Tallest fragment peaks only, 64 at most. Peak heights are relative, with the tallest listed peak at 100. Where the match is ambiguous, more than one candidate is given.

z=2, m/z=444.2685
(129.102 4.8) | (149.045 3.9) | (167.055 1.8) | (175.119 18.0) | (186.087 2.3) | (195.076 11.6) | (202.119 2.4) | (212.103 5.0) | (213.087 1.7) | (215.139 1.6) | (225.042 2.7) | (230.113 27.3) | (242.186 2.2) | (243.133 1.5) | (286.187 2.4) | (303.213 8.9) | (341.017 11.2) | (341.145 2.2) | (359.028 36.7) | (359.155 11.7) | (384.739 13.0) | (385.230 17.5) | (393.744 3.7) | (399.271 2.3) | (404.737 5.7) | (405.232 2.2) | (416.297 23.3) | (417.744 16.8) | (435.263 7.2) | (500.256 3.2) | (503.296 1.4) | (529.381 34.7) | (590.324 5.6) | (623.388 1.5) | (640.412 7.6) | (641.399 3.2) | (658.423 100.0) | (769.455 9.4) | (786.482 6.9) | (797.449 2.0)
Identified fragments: {"175.119": "y1", "303.213": "y2", "416.297": "y3", "529.381": "y4", "658.423": "y5", "786.482": "y6", "393.744": "y6^2", "230.113": "b2", "359.155": "b3", "286.187": "y2-17", "399.271": "y3-17", "640.412": "y5-18", "641.399": "y5-17", "769.455": "y6-17", "384.739": "y6-18^2", "385.230": "y6-17^2", "212.103": "b2-18", "213.087": "b2-17", "341.145": "b3-18", "202.119": "a2", "435.263": "precursor-18^2", "215.139": "internal EI-28", "242.186": "internal LK", "243.133": "internal EI"}
Suggested sequence: TQEILKR
Certainty: 70%
Other candidates: TQEIIKR 25%
The I/L forms fit the peaks equally well.
Neutral mass: 886.522 Da

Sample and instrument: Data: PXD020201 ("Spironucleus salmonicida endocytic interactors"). Source organism: Spironucleus salmonicida. Digest: trypsin. Instrument: Orbitrap Fusion Lumos.